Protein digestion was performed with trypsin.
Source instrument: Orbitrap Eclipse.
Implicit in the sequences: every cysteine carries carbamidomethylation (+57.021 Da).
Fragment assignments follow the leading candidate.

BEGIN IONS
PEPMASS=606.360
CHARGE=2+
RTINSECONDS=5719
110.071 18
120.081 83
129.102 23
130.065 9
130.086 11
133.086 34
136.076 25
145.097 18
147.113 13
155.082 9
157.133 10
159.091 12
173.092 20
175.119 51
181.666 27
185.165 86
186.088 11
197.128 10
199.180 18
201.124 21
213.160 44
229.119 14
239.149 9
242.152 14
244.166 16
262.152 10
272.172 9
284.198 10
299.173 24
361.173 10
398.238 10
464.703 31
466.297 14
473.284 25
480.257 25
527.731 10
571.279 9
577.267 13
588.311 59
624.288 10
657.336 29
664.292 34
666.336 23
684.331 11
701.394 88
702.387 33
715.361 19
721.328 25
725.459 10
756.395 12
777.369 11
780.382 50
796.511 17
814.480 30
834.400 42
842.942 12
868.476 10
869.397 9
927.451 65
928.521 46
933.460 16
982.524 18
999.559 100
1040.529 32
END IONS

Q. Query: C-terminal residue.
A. R = arginine.

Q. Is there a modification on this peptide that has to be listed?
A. No.

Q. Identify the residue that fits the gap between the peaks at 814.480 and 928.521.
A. Gap of 114.041 observed, consistent with residue mass 114.043 for asparagine (N).

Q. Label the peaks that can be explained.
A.
| m/z | ion |
|---|---|
| 175.119 | y1+ |
| 473.284 | y4+ |
| 588.311 | y5+ |
| 701.394 | y6+ |
| 814.480 | y7+ |
| 928.521 | y8+ |
| 999.559 | y9+ |
| 213.160 | b2+ |
| 284.198 | b3+ |
| 398.238 | b4+ |
| 571.279 | y5-NH3+ |
| 982.524 | y9-NH3+ |
| 185.165 | a2+ |
| 299.173 | int LAN |

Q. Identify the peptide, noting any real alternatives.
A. VLANLIDNALR (0.99)

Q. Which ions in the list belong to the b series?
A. b2, b3 and b4.

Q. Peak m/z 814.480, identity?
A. What appears at m/z 814.480 is y7+, namely the last 7 residues (LIDNALR), charge 1+.